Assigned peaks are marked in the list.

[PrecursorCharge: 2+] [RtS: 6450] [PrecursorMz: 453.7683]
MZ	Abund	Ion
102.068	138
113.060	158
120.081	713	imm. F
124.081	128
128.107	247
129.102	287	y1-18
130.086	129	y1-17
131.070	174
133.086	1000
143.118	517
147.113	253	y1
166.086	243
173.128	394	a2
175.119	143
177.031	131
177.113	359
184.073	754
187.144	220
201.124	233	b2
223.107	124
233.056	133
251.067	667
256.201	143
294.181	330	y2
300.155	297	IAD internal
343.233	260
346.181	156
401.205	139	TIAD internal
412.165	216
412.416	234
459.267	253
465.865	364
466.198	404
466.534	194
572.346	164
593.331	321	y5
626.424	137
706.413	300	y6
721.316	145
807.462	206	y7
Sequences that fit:
* VTIADIFK (99%)
Modified residues: none | Formula: C43H71N9O12 | Mass error: -0.2 ppm | Share of listed intensity explained: 32% | Bonds covered: 5 of 7 | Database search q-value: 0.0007 | Protein match: Protein kinase domain-containing protein (D9Q98_001305, A0A9D4TZW1) | Residues: 267-274 | Protein's organism: Chlorella vulgaris | Neutral mass: 905.522 Da

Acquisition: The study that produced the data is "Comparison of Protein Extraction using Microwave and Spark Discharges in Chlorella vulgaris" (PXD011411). Organism(s): Chlorella vulgaris. Recorded for this sample: material: whole cells; treatment: spark discharge; extract: pellet; time: directly processed. Protein cleavage by trypsin. For these measurements the instrument was Q Exactive and fragmentation was done by HCD.